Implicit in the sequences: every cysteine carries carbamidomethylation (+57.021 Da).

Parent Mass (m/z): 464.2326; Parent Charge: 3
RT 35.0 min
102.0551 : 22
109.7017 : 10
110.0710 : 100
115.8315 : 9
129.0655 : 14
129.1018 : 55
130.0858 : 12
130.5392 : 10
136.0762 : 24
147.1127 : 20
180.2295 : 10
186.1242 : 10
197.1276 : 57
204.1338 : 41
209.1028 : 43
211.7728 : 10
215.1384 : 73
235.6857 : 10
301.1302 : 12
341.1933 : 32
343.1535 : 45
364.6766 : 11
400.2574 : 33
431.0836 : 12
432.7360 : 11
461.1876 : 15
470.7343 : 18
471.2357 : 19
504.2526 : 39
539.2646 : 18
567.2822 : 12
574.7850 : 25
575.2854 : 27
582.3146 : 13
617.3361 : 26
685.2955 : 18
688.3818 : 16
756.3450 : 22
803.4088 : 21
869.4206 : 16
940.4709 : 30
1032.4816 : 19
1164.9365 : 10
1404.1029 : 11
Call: EIAHHDALYHGK
Assignment confidence: weak, 50%
Close rivals: ELAHHDALYHGK [weak, 50%]
Neutral mass: 1389.676 Da
Ions assigned (top candidate): 102.06 a1, 110.07 immonium H, 129.10 y1-H2O, 130.09 y1-NH3, 136.08 immonium Y, 147.11 y1, 186.12 y2-H2O, 204.13 y2, 209.10 int AH, 215.14 a2, 301.13 int YH, 341.19 y3, 343.15 b6-H2O^2+, 461.19 int AHHD, 470.73 y8^2+, 471.24 int LYHG, 504.25 y4, 539.26 y9^2+, 574.79 y10^2+, 575.29 y10^2+ 13C, 617.34 y5, 685.30 b6-H2O, 688.38 y6, 756.35 b7-H2O, 803.41 y7, 869.42 b8-H2O, 940.47 y8, 1032.48 b9-H2O

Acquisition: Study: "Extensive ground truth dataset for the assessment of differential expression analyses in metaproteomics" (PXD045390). The protein sample was treated with trypsin for digestion. Note that the data were acquired on Orbitrap Exploris 480 with HCD fragmentation.